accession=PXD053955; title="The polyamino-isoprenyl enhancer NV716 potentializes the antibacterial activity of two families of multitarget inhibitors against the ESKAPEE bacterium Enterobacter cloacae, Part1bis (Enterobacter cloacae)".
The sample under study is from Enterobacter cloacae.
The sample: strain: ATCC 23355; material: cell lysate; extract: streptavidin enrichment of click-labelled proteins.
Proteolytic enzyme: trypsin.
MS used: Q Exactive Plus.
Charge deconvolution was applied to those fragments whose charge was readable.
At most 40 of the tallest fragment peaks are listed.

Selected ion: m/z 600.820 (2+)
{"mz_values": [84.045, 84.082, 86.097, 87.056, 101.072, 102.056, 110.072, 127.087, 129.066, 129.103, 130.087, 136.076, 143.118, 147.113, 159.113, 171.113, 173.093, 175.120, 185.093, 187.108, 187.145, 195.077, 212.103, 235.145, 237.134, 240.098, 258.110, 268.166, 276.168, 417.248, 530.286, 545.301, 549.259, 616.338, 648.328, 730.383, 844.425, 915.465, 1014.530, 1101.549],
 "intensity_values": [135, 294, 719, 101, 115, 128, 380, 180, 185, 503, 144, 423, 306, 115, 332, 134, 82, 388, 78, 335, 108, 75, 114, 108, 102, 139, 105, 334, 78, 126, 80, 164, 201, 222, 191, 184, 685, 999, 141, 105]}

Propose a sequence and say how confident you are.
  VSVANNAQLER, probability 99%

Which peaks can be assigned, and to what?
* 84.045 = immonium E-H2O
* 86.097 = immonium L/I
* 87.056 = immonium N
* 101.072 = immonium Q
* 102.056 = immonium E
* 143.118 = internal-VA-CO
* 159.113 = a2
* 171.113 = internal-VA
* 175.120 = y1
* 187.108 = b2
* 268.166 = b3-H2O
* 417.248 = y3
* 545.301 = y4
* 616.338 = y5
* 730.383 = y6
* 844.425 = y7
* 915.465 = y8
* 1014.530 = y9
* 1101.549 = y10

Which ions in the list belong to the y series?
y1, y3, y4, y5, y6, y7, y8, y9 and y10.

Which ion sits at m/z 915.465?
For m/z 915.465, the assignment is y8: the last 8 residues (ANNAQLER), charge 1+.

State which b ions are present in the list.
b2.